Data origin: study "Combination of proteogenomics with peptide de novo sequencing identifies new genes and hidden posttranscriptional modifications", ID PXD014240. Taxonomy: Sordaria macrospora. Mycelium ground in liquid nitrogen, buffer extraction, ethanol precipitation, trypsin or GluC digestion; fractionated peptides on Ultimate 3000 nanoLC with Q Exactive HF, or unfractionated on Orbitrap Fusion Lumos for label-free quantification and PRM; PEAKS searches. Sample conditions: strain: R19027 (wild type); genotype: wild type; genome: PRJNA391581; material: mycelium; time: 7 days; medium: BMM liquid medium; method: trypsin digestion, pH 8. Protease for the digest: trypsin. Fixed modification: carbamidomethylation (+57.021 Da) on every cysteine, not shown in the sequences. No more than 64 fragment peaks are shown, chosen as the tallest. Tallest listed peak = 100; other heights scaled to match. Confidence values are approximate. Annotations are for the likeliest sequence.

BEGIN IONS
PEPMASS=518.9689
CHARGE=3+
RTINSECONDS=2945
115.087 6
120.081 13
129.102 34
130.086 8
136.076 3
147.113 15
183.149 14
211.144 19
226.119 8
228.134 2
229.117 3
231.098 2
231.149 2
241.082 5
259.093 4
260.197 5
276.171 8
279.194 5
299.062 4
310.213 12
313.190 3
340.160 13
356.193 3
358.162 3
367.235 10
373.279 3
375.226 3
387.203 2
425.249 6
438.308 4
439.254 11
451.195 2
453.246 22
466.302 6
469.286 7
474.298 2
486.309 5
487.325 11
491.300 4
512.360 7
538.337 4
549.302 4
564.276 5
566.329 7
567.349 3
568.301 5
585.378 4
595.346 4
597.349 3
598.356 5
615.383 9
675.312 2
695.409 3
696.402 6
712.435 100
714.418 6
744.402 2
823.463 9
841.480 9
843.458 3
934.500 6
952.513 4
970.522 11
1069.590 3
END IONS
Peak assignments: 147.113 (y1 +K) | 260.197 (y2 +I) | 373.279 (y3 +L) | 487.325 (y4 +N) | 615.383 (y5 +Q) | 712.435 (y6 +P) | 841.480 (y7 +E) | 970.522 (y8 +E) | 1069.590 (y9 +V) | 276.171 (b2 +FK) | 486.309 (b4 +PL) | 585.378 (b5 +V) | 714.418 (b6 +E) | 843.458 (b7 +E) | 129.102 (y1-H2O) | 130.086 (y1-NH3) | 598.356 (y5-NH3) | 695.409 (y6-NH3) | 823.463 (y7-H2O) | 952.513 (y8-H2O) | 469.286 (b4-NH3) | 696.402 (b6-H2O) | 183.149 (internal PL-CO) | 211.144 (internal PL) | 226.119 (internal PQ) | 228.134 (internal NL) | 229.117 (internal VE) | 231.098 (internal EE-CO) | 241.082 (internal EE-H2O) | 259.093 (internal EE) | 310.213 (internal PLV) | 340.160 (internal PQN) | 356.193 (internal QNL) | 358.162 (internal VEE) | 438.308 (internal KPLV) | 439.254 (internal PLVE) | 453.246 (internal PQNL) | 566.329 (internal PQNLI) | 568.301 (internal PLVEE) | 120.081 (imm. F)
Candidate sequences: {"FKPLVEEPQNLIK": "99%"}
Mods: none; Formula: C73H119N17O20; Precursor mass error: +2.0 ppm; Explained intensity: 81%; Bond coverage: 10 of 12; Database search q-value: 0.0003; Organism: Homo sapiens; Residues the ladder does not order: F1-K2, P3-L4